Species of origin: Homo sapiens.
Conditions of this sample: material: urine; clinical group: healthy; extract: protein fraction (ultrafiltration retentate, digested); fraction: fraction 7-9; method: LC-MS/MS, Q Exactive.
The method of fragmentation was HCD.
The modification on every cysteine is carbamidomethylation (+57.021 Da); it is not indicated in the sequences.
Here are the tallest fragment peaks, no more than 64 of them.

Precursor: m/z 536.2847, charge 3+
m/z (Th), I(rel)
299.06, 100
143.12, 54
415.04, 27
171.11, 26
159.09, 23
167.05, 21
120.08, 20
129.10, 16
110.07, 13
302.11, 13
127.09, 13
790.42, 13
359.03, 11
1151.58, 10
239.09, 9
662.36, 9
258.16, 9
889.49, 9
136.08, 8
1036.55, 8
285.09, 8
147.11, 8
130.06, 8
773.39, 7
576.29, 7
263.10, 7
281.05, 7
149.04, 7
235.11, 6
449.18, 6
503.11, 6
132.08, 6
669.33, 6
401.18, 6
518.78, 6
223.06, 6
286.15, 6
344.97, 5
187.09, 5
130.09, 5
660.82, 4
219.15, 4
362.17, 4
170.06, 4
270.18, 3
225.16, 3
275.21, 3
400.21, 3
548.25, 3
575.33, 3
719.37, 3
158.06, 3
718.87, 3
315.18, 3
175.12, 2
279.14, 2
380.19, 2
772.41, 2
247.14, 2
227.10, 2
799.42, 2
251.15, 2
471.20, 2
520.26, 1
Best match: GLVWDFVQSNWKK (prob. 0.99)
Mods: none; Elemental formula: C77H111N19O19; Calculated mass: 1605.8304 Da; Error: +1.2 ppm; Cleavages seen: 10 of 12; From protein: Aminopeptidase N (ANPEP, P15144); Protein's organism: Homo sapiens; Neutral mass: 1605.832 Da; Residues whose order the peaks leave open: G1-L2, N10-W11
Labelled peaks: [(143.12, "a2"), (171.11, "b2"), (159.09, "Imm-W"), (120.08, "Imm-F"), (129.10, "y1-H2O"), (790.42, "y6"), (1151.58, "y9"), (662.36, "y5"), (889.49, "y7"), (1036.55, "y8"), (147.11, "y1"), (773.39, "y6-NH3"), (576.29, "y9^2"), (449.18, "WDF internal"), (669.33, "y10^2"), (401.18, "VWD internal"), (518.78, "y8^2"), (130.09, "y1-NH3"), (660.82, "y10-NH3^2"), (270.18, "b3"), (275.21, "y2"), (548.25, "VWDF internal"), (575.33, "y4"), (719.37, "y11^2+i"), (718.87, "y11^2"), (772.41, "y6-H2O")]